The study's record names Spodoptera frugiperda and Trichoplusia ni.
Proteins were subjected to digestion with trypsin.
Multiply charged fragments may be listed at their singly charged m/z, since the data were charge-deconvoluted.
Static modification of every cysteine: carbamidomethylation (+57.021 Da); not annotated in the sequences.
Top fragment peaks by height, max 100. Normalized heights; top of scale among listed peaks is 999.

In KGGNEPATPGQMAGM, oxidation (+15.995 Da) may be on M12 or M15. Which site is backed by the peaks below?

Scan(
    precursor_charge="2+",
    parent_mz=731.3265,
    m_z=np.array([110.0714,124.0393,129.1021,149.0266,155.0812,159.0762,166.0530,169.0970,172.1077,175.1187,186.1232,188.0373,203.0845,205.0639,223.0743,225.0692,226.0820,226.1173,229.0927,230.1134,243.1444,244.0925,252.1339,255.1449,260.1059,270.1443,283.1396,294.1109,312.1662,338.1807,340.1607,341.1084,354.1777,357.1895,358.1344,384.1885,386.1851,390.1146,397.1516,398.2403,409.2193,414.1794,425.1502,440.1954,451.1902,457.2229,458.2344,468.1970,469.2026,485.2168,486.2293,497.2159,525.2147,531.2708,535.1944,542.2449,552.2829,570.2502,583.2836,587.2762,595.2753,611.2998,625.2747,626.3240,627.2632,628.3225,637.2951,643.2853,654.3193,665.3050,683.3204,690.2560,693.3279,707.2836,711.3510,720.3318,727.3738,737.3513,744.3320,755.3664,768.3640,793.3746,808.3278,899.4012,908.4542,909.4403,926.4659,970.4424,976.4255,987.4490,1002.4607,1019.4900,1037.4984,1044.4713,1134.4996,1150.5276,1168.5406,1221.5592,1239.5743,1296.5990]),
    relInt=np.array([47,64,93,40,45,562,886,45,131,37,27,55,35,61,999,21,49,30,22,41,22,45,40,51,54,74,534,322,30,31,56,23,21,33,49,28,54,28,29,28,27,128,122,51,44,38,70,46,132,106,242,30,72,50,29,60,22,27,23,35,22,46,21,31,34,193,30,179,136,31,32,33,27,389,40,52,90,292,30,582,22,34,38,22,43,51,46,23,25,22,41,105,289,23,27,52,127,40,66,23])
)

The observation of y1 at 166.0530, y2 at 223.0743 and y3 at 294.1109 is consistent with M15 and inconsistent with M12. The position is M15, as in KGGNEPATPGQMAGM[Oxidation].

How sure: 0.99
Labelled peaks:
  155.0812 PG internal
  159.0762 y2-CH4SO
  166.0530 y1
  169.0970 b2-NH3
  186.1232 b2
  203.0845 MA internal
  205.0639 y2-H2O
  223.0743 y2
  226.0820 NE-H2O internal
  226.1173 b3-NH3
  229.0927 GGN internal
  230.1134 y3-CH4SO
  243.1444 b3
  244.0925 NE internal
  252.1339 PAT-H2O internal
  260.1059 QM internal
  270.1443 PAT internal
  283.1396 PGQ internal
  294.1109 y3
  340.1607 b4-NH3
  357.1895 b4
  358.1344 GGNE internal
  384.1885 TPGQ internal
  414.1794 PGQM internal
  425.1502 y4
  458.2344 a5
  469.2026 b5-NH3
  485.2168 PGQMA internal
  486.2293 b5
  583.2836 b6
  626.3240 a7
  637.2951 b7-NH3
  643.2853 y7-CH4SO
  654.3193 b7
  690.2560 y7-NH3
  707.2836 y7
  727.3738 a8
  737.3513 b8-H2O
  744.3320 y8-CH4SO
  755.3664 b8
  808.3278 y8
  909.4403 b10
  976.4255 y10
  1019.4900 b11-H2O
  1037.4984 b11
  1150.5276 b12-H2O
  1168.5406 b12
  1221.5592 b13-H2O
  1239.5743 b13
  1296.5990 b14